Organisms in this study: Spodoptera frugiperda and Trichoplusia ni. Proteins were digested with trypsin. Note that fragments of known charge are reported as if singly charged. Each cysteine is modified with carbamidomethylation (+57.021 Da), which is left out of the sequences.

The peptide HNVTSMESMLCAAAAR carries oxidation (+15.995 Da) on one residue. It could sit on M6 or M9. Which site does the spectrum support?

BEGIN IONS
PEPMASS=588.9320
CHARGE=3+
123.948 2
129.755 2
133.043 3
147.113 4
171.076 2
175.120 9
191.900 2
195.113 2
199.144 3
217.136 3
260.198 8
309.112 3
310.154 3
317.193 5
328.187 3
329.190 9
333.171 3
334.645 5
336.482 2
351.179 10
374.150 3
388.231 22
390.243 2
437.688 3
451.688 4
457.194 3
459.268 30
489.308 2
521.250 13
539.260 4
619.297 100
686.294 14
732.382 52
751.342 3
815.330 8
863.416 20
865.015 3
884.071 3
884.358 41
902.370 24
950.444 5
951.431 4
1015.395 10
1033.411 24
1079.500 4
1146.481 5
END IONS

The site turns out to be M6: HNVTSM(ox)ESMLCAAAAR. The ion evidence from b6 at 686.294, y8 at 863.416 and b8 at 902.370 matches a modified M6 and not a modification on M9.

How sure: confident, 99%
Peaks accounted for: 619.297 (y6); 732.382 (y7); 884.358 (b8-H2O); 459.268 (y5); 1033.411 (b9); 902.370 (b8); 388.231 (y4); 863.416 (y8); 686.294 (b6); 521.250 (b5-H2O); 351.179 (b3); 1015.395 (b9-H2O); 175.120 (y1); 815.330 (b7); 950.444 (y9); 317.193 (y3); 334.645 (b6-H2O^2+); 1146.481 (b10); 451.688 (b8^2+); 539.260 (b5); 1079.500 (y10); 310.154 (y6^2+); 333.171 (b3-H2O); 751.342 (b7-CH4SO); 133.043 (imm(C(cam))); 374.150 (int CAAA)